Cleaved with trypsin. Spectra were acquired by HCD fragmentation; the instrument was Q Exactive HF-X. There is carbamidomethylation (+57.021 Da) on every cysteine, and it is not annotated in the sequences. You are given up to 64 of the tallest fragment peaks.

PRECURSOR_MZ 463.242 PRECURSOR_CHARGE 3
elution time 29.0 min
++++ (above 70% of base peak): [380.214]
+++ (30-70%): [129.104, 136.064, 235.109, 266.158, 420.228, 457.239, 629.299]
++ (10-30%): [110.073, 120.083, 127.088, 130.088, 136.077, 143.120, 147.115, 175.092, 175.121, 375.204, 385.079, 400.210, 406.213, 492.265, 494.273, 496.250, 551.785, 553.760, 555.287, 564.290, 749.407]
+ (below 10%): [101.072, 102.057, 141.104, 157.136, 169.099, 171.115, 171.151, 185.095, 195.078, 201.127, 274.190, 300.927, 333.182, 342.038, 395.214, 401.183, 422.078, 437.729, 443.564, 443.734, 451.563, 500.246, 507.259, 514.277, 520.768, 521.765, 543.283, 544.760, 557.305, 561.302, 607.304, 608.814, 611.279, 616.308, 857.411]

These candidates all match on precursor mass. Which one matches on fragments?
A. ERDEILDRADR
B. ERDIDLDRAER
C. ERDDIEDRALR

B: ERDIDLDRAER. Counting the matched b and y ions gives 5 for A, 12 for B and 7 for C.

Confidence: very strong
Fragment assignments:
y6++ 380.214
b5 629.299
parent-H2O+++ 457.239
y4++ 266.158
y10+++ 420.228
y1 175.121
y9++ 551.785
y8++ 494.273
y3 375.204
b7 857.411
a1 102.057
b3 401.183
b10++ 607.304
y7++ 437.729
y4-NH3 514.277
b8++ 507.259